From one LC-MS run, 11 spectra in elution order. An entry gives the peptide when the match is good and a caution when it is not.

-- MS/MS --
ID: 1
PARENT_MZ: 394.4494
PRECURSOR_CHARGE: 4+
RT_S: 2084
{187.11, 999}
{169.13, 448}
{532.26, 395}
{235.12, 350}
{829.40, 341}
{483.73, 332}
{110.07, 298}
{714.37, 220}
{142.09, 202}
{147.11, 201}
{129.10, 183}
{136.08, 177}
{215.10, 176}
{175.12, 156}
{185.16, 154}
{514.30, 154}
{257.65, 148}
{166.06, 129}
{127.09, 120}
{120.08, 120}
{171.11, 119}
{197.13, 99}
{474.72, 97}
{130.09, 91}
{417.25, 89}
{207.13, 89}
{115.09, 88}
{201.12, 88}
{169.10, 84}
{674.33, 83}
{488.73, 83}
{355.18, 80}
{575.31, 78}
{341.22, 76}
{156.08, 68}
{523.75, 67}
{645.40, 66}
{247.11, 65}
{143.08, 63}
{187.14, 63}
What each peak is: 110.07 -> imm H, 129.10 -> y1-H2O+, 130.09 -> y1-NH3+, 147.11 -> y1+, 169.13 -> PV-CO internal, 171.11 -> y3++, 187.11 -> a2+, 197.13 -> PV internal, 201.12 -> VT internal, 207.13 -> PH-CO internal, 215.10 -> b2+, 235.12 -> PH internal, 341.22 -> y3+, 355.18 -> y9+++, 483.73 -> y8++, 532.26 -> y9++, 714.37 -> y6+, 829.40 -> y7+
Best hit: DVTPVPHN[+0.9840]GC[+57.0215]RPPK - confident, 99%
Modifications: deamidation on N8 and carbamidomethylation on C10
Calculated monoisotopic mass: 1573.7671 Da

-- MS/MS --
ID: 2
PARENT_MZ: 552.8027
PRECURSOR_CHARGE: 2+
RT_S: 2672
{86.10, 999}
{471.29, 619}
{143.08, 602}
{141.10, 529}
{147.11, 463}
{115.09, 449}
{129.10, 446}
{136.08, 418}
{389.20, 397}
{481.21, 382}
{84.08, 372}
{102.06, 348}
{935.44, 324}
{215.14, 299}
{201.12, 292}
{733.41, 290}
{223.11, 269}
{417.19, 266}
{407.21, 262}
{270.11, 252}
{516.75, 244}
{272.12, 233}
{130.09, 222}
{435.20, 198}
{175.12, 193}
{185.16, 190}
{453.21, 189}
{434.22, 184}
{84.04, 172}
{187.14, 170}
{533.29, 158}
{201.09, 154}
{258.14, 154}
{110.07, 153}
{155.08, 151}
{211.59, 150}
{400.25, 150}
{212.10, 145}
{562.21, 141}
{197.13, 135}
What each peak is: 84.04 -> imm E-H2O, 84.08 -> imm K-NH3, 86.10 -> imm L/I, 102.06 -> imm E, 115.09 -> a2+, 129.10 -> y1-H2O+, 130.09 -> y1-NH3+, 143.08 -> b2+, 147.11 -> y1+, 258.14 -> y2-H2O+, 272.12 -> b3+, 434.22 -> y4+, 533.29 -> y5+, 733.41 -> y7+
Best hit: AAEVSLVGTEK picked at isotope +1 - confident, 99%
Modifications: none
Calculated monoisotopic mass: 1102.5870 Da

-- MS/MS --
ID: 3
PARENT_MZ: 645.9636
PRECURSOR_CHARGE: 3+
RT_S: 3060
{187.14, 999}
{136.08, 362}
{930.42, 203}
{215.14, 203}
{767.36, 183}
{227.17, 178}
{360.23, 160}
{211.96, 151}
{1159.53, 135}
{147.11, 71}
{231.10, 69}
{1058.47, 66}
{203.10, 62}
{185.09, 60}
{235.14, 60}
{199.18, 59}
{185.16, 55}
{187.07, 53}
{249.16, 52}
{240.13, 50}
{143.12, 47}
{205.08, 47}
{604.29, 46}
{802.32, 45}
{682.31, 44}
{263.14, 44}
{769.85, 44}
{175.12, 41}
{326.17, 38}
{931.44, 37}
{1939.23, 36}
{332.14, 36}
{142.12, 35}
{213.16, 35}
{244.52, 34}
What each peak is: 136.08 -> imm Y, 147.11 -> y1+, 185.09 -> TT-H2O internal, 187.14 -> a2+, 203.10 -> TT internal, 215.14 -> b2+, 231.10 -> TE internal, 332.14 -> TTE internal, 360.23 -> y3+, 604.29 -> y5+, 767.36 -> y6+, 802.32 -> y13-NH3++, 930.42 -> y7+, 1058.47 -> y8+, 1159.53 -> y9+
Best hit: TITTEAC[+57.0215]TQYYEDGRK - confident, 99%
Modifications: carbamidomethylation on C7
Calculated monoisotopic mass: 1934.8680 Da

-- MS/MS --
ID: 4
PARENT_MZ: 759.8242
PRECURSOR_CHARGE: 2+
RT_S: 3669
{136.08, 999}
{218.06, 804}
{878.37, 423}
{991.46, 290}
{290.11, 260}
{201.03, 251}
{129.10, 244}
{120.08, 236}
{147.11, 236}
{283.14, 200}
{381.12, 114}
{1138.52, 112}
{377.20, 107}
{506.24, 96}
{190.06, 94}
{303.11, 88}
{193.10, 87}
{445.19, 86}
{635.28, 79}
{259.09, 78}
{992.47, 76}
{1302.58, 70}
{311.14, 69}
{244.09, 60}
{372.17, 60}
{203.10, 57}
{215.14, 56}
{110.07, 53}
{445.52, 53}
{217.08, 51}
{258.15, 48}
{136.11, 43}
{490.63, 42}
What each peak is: none
Best hit: unassigned

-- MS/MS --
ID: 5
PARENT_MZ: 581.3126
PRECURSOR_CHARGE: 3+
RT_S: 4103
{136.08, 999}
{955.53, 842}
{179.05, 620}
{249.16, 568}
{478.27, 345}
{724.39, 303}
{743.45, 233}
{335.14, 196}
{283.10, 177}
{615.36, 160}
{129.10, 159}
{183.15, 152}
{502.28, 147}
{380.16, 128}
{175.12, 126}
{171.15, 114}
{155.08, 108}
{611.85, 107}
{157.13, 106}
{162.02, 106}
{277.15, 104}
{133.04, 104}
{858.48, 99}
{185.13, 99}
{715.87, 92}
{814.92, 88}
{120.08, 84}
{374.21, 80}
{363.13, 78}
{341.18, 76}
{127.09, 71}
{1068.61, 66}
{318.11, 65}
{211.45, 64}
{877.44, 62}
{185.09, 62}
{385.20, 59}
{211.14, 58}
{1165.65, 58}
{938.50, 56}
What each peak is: none
Best hit: no confident match

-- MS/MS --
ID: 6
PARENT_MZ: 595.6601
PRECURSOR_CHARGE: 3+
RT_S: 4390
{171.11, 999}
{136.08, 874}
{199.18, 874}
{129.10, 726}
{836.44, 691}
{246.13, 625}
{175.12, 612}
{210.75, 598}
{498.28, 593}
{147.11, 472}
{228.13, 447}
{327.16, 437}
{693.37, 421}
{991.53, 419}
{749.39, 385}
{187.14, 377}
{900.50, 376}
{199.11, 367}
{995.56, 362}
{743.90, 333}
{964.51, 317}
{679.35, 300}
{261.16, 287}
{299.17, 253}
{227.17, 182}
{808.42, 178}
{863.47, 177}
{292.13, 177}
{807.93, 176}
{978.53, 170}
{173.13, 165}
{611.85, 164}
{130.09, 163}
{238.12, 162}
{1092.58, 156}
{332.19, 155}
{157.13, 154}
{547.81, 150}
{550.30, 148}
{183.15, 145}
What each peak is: 136.08 -> imm Y, 171.11 -> b2+, 175.12 -> y1+, 228.13 -> b3+, 292.13 -> YQ internal, 299.17 -> b4+, 498.28 -> y8++, 547.81 -> y9++, 611.85 -> y10++, 693.37 -> y11++, 743.90 -> y12++, 807.93 -> y14++, 836.44 -> y15++, 978.53 -> y8-NH3+, 995.56 -> y8+
Best hit: IGGATYQVPIEVRPD[+14.0157]R - possible, 40%; IGGATYQVPIE[+14.0157]VRPDR - unlikely, 25%; IGGATYQVPIEVR[+14.0157]PDR - unlikely, 20%
Same sequence; the site is what is uncertain.

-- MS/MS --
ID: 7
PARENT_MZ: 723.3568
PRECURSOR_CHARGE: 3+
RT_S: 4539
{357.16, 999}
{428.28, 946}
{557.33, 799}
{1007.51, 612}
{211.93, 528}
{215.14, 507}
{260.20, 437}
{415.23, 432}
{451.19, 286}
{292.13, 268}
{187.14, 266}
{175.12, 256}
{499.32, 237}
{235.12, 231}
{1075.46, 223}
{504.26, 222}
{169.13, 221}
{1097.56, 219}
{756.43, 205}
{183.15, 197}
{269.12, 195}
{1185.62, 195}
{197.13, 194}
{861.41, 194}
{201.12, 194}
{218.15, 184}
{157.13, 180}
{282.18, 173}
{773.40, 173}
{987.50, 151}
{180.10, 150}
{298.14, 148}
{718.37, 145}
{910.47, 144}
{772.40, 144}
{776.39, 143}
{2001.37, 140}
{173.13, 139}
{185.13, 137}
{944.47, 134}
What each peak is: 260.20 -> y2+, 282.18 -> ALP internal, 298.14 -> PAE internal, 357.16 -> b3+, 451.19 -> PHTD internal, 504.26 -> y9++, 557.33 -> y5+, 773.40 -> y7+, 861.41 -> b7+, 910.47 -> y8+, 1007.51 -> y9+
Best hit: C[+57.0215]PVYQNVDALPHTDPAEIK picked at isotope +1 - probable, 90%
Modifications: carbamidomethylation on C1
Calculated monoisotopic mass: 2166.0416 Da

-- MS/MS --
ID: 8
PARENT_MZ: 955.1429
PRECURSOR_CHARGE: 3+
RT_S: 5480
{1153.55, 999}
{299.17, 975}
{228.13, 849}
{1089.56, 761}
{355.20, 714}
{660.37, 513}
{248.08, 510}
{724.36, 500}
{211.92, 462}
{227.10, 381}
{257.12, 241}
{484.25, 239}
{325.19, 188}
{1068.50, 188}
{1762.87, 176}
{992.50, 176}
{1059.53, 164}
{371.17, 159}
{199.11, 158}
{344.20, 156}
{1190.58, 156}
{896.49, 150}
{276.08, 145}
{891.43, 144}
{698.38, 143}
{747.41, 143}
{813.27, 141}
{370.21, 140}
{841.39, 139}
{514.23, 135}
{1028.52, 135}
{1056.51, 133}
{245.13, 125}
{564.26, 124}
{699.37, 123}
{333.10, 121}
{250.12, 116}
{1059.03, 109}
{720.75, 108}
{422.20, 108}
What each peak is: 228.13 -> b2+, 257.12 -> NAA internal, 299.17 -> b3+, 344.20 -> PFV internal, 355.20 -> PEK internal, 370.21 -> b4+, 371.17 -> NAAN internal, 484.25 -> b5+, 514.23 -> y4+, 660.37 -> y6-CH4SO+, 698.38 -> PEKPFV internal, 724.36 -> y6+, 747.41 -> y7-CH4SO+, 891.43 -> b9-NH3+, 992.50 -> y10-CH4SO+, 1056.51 -> y10+, 1089.56 -> y11-CH4SO+, 1153.55 -> y11+, 1762.87 -> y17-CH4SO+
Best hit: INAANPTPEKPFVLGC[+57.0215]PTGSSPLGM[+15.9949]YK picked at isotope +1 - probable, 90%
Modifications: carbamidomethylation on C16 and oxidation on M25
Calculated monoisotopic mass: 2861.4092 Da

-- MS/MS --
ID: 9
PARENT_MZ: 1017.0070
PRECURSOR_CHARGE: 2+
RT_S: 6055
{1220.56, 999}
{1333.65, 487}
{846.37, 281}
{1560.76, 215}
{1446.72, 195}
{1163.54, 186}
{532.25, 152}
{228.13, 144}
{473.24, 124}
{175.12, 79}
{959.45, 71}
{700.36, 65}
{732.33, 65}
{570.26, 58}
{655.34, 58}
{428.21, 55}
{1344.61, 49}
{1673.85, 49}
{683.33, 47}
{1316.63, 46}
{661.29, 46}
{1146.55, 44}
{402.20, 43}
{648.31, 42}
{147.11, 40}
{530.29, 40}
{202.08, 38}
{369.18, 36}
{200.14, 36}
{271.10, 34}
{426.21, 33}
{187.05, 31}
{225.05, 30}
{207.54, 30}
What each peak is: 175.12 -> y1+, 200.14 -> NL-CO internal, 202.08 -> SN internal, 228.13 -> NL internal, 402.20 -> SSNL internal, 428.21 -> INAE internal, 473.24 -> b5+, 532.25 -> y4+, 570.26 -> b6-NH3+, 661.29 -> y5+, 683.33 -> b7-NH3+, 700.36 -> b7+, 732.33 -> y6+, 846.37 -> y7+, 959.45 -> y8+, 1163.54 -> y10+, 1220.56 -> y11+, 1316.63 -> y12-NH3+, 1333.65 -> y12+, 1446.72 -> y13+, 1560.76 -> y14+, 1673.85 -> y15+
Best hit: ASSNLNLLGFGINAEN[+0.9840]NQR - possible, 40%; ASSNLNLLGFGINAENN[+0.9840]QR - unlikely, 30%; ASSNLNLLGFGINAENNQ[+0.9840]R - unlikely, 30%
Same sequence; the site is what is uncertain.

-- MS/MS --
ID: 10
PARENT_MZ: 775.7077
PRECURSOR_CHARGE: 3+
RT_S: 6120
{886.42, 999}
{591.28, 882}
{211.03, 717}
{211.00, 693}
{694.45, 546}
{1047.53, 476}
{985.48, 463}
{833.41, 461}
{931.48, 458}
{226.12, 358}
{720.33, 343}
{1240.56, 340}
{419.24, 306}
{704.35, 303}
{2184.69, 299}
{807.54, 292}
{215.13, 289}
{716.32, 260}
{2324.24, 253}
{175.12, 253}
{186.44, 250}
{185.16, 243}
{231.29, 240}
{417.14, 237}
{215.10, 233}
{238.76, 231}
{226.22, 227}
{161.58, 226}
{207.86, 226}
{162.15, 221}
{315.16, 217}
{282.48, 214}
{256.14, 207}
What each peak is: 175.12 -> y1+, 419.24 -> y3+, 591.28 -> y5+, 716.32 -> b6+, 720.33 -> y6+, 833.41 -> y7+, 886.42 -> b8+, 985.48 -> b9+, 1240.56 -> y10+
Best hit: TVRDEDGLVVDYEIEGDFPR picked at isotope +1 - probable, 90%
Modifications: none
Calculated monoisotopic mass: 2323.0968 Da

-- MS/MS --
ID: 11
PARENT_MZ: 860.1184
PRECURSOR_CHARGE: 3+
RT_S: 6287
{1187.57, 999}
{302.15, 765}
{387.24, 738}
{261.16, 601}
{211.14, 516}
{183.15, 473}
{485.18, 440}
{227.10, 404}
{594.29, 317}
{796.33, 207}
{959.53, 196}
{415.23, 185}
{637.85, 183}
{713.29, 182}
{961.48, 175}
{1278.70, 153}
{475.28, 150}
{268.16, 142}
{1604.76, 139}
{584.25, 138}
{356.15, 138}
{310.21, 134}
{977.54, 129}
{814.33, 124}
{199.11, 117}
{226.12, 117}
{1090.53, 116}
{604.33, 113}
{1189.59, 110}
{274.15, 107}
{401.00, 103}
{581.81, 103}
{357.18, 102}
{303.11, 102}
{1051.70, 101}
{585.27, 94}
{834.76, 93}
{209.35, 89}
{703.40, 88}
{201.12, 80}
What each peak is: 183.15 -> a2+, 199.11 -> PQ[+0.9840]-CO internal, 211.14 -> b2+, 227.10 -> PQ[+0.9840] internal, 261.16 -> y2+, 268.16 -> b3+, 302.15 -> PGF internal, 310.21 -> PIV internal, 356.15 -> PQ[+0.9840]E internal, 387.24 -> a4+, 415.23 -> b4+, 475.28 -> y4+, 594.29 -> y10++, 604.33 -> y5+, 637.85 -> b13-H2O++, 703.40 -> y6+, 713.29 -> PQ[+0.9840]EEVE internal, 961.48 -> y8+, 1090.53 -> y9+, 1187.57 -> y10+, 1604.76 -> y15+
Best hit: LPGFPIVLHGSSSVPQ[+0.9840]EEVETINK - probable, 90%
Modifications: deamidation on Q16
Calculated monoisotopic mass: 2577.3326 Da

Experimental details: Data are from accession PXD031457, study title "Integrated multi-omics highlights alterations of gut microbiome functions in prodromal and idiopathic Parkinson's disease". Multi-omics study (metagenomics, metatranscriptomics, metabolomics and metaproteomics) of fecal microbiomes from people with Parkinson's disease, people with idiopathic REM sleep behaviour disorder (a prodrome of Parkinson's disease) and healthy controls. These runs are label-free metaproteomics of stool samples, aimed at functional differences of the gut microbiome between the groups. Sample conditions: organism: human gut metagenome; material: feces. Enzyme: trypsin. Run on Q Exactive HF.